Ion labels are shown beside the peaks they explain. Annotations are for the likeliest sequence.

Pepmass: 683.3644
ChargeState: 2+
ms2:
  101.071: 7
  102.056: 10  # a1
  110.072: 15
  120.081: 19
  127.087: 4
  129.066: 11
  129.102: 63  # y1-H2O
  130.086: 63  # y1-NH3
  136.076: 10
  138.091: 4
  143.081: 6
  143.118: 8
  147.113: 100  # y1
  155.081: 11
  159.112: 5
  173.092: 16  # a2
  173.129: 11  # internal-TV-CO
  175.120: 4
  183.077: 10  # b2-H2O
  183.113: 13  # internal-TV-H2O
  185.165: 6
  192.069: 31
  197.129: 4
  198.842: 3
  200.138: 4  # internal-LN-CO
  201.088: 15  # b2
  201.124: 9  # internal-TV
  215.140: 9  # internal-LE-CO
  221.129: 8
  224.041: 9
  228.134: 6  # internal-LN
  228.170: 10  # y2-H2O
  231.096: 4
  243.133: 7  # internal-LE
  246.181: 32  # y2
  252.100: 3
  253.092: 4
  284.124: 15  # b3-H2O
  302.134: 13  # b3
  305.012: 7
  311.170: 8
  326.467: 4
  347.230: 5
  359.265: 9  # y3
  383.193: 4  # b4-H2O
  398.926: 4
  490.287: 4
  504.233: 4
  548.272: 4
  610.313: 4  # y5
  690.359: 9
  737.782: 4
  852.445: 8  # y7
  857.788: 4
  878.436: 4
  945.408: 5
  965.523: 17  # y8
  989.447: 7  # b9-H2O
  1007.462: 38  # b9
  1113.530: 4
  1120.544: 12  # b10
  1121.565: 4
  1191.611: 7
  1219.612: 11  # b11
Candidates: {"EATVLELNDLVK + a sodium ion in place of a proton (+21.982 Da) (site open)": "90%"}
Protein's organism: Bacillus subtilis

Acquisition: The sample is from Bacillus subtilis subsp. subtilis str. 168. Sample details: strain: 168. The digestion used trypsin. Instrument | Q Exactive.